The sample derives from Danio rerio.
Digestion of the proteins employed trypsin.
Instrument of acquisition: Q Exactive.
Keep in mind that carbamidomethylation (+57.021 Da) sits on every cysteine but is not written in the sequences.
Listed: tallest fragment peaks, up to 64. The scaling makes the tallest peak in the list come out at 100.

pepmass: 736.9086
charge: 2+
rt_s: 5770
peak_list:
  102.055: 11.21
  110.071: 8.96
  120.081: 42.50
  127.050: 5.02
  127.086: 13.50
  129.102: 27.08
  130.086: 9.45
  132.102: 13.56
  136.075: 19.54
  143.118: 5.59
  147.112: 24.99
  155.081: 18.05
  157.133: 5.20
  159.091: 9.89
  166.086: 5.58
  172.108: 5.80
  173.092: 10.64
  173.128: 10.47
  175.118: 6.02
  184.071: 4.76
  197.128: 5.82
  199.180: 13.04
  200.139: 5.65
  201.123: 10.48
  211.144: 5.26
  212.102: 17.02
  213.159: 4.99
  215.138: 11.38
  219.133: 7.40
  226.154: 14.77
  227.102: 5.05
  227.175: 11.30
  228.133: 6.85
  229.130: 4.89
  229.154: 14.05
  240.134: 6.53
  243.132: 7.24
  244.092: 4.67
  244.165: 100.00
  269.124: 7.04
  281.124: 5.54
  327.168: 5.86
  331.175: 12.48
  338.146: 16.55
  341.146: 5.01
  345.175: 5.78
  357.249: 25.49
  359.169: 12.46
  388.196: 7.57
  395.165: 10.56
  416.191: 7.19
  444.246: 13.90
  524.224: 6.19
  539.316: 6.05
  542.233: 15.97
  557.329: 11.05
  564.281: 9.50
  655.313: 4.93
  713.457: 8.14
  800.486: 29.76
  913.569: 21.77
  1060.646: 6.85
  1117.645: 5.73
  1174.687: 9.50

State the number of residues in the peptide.
Length: 16 residues.

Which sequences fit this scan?
GSGPGGFISGSLVLPK
Confidence: confident
Other possibilities: none

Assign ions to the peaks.
y(1)	147.112
y(2)	244.165
y(3)	357.249
y(7)	713.457
y(8)	800.486
y(9)	913.569
y(10)	1060.646
y(12)	1174.687
y(1)-H2O	129.102
y(1)-NH3	130.086
y(2)-H2O	226.154
b(2)-H2O	127.050
b(3)-H2O	184.071
b(4)-H2O	281.124
b(5)-H2O	338.146
b(6)-H2O	395.165
b(7)-H2O	542.233
b(8)-H2O	655.313
int(GP-CO)	127.086
int(GP)	155.081
int(IS-CO)	173.128
int(IS)	201.123
int(LP)	211.144
int(GPG)	212.102
int(LV)	213.159
int(GPGG)	269.124
int(ISGS)	345.175
int(PGGF)	359.169
immonium F	120.081

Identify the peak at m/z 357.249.
m/z 357.249 is labelled y(3), which refers to the last 3 residues (LPK), charge 1+.

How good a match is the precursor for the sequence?
Against the calculated m/z of 736.9090, the error is -0.6 ppm.

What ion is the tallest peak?
The peak at m/z 244.165 is assigned to y(2), which represents the last 2 residues (PK), charge 1+.

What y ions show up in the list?
y1, y2, y3, y7, y8, y9, y10 and y12.